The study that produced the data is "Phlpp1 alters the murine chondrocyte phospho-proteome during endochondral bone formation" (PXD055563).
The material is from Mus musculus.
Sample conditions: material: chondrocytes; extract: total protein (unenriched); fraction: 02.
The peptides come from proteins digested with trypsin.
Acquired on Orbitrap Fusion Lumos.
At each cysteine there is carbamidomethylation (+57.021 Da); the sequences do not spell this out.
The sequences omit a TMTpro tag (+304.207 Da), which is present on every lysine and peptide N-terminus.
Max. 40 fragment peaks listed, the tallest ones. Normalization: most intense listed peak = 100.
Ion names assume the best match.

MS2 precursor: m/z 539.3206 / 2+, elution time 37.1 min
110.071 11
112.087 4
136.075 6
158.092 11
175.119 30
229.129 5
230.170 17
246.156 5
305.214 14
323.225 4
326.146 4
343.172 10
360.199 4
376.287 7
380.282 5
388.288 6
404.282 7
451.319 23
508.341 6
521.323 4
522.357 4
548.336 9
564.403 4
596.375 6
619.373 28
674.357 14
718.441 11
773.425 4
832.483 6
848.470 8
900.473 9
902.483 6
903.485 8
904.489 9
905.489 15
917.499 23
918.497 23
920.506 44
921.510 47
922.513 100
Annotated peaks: y_1+ +R (175.119), y_2+ +A (246.156), y_3+ +N (360.199), y_7+ (674.357), b_1+ +V (404.282), b_3+ +GS (548.336), b_4+ +A (619.373), b_5+ +V (718.441), b_6+ +N (832.483), y_1-NH3+ (158.092), y_2-NH3+ (229.129), y_3-NH3+ (343.172), a_1+ (376.287), Imm-R-NH3 (112.087), whole tag (305.214)
Match: VGSAVNAR
Reliability: 0.99
Elemental formula: C39[13C]7H81N13[15N]2O14
Error: +0.3 ppm
Explained intensity: 29%
Protein's organism: Mus musculus
Stretches of unproven order: G2-S3